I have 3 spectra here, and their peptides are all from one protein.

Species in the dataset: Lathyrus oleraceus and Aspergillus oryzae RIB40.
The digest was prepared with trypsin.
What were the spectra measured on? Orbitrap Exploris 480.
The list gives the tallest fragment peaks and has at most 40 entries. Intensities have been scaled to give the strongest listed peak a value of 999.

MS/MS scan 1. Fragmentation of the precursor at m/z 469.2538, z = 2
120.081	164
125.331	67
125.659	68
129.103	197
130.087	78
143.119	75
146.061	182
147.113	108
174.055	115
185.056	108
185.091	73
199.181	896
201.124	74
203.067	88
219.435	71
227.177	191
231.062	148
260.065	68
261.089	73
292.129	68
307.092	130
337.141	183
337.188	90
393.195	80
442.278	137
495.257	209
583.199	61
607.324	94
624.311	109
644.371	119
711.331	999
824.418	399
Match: ILSEGTW[Trp->Kynurenin]K
Match probability: 90%
Runners-up: none
Fragment assignments: 711.33 = y6; 199.18 = a2; 824.42 = y7; 495.26 = y4; 129.10 = y1-H2O; 227.18 = b2; 147.11 = y1; 337.19 = y2; 130.09 = y1-NH3; 201.12 = LS internal; 292.13 = TW[Trp->Kynurenin] internal

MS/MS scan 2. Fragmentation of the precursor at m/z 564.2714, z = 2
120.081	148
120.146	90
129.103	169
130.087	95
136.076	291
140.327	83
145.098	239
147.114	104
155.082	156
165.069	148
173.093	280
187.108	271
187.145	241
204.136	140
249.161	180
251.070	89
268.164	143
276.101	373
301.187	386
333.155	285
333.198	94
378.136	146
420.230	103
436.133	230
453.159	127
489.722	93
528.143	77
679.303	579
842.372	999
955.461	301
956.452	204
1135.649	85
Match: ATIYDGSSWK
Match probability: 99%
Runners-up: none
Fragment assignments: 842.37 = y7; 679.30 = y6; 955.46 = y8; 136.08 = Y immonium; 173.09 = b2; 145.10 = a2; 129.10 = y1-H2O; 155.08 = b2-H2O; 268.16 = b3-H2O; 147.11 = y1; 420.23 = y3; 130.09 = y1-NH3; 333.20 = y2

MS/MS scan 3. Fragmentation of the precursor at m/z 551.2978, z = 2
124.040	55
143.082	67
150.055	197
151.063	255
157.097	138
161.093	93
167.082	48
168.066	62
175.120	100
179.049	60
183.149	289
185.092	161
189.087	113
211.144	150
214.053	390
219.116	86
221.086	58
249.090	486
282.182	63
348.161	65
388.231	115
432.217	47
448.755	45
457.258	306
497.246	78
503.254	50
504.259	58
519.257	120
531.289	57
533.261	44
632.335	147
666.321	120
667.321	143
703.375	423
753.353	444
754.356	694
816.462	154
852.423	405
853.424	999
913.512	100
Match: STPLATVNNGK
Match probability: 99%
Runners-up: none
Fragment assignments: 703.38 = y7; 457.26 = y9^2; 816.46 = y8; 632.34 = y6; 189.09 = b2; 913.51 = y9; 161.09 = a2; 531.29 = y5; 432.22 = y4

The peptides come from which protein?
SspA (sspA, C5H8J4, Aspergillus oryzae).

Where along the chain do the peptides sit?
ILSEGTWK (92-99), STPLATVNNGK (220-230), ATIYDGSSWK (288-297).

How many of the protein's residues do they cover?
Sequence coverage: 29/305 residues, 10%.